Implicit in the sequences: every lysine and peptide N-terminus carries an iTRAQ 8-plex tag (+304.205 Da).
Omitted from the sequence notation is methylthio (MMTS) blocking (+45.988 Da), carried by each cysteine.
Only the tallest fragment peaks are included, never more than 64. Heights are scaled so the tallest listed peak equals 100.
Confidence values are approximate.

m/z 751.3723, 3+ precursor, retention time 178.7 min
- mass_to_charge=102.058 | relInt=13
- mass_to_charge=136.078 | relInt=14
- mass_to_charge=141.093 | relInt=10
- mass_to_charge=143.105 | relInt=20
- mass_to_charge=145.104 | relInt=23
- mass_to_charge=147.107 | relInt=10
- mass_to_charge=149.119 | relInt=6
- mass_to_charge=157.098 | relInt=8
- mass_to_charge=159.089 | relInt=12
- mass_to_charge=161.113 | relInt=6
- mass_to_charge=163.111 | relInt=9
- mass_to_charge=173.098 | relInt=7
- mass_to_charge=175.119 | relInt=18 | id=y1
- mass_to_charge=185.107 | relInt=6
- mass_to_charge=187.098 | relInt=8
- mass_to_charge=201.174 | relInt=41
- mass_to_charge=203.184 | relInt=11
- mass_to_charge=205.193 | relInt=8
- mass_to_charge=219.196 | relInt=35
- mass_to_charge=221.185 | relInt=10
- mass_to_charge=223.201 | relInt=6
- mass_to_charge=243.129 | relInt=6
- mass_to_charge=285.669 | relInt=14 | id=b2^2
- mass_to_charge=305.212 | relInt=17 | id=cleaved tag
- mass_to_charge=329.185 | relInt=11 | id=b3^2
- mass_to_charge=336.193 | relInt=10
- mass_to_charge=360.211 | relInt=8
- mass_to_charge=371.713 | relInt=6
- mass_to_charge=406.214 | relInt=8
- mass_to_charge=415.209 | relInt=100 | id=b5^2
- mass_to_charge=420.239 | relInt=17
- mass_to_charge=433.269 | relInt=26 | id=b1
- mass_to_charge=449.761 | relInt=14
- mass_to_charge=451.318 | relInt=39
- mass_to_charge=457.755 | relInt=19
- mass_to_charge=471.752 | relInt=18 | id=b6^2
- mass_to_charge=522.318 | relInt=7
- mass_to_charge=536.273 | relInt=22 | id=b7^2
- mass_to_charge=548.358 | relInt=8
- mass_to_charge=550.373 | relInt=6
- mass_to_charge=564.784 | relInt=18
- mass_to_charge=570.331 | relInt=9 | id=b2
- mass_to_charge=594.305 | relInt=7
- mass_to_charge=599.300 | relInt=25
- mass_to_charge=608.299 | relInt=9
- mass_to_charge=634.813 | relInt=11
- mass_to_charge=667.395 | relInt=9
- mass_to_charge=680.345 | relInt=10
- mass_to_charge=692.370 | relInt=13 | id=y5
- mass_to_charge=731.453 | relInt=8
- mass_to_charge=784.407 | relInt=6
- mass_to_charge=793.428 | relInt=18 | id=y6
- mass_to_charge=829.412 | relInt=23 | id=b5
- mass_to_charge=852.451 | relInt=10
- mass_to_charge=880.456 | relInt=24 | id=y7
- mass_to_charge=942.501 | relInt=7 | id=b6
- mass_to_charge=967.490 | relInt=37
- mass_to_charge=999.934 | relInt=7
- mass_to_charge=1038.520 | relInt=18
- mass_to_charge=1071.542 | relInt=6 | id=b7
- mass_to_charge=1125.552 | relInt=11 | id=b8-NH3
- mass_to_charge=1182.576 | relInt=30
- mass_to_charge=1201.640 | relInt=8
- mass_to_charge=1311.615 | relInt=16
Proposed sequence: QHSGDIEASAASTFQLQ[Deamidated]R via the M+1 peak
Est. probability: 35%
Other possibilities: QHSGDIEASAASTFQ[Deamidated]LQR via the M+1 peak (15%)
Observed mass: 2251.095 Da (M+1 peak)

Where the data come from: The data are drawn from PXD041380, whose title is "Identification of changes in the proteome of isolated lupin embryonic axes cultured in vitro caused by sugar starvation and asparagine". Species in the dataset: Lupinus albus and Lupinus mutabilis. Proteolysis: trypsin. Data were collected on Q Exactive.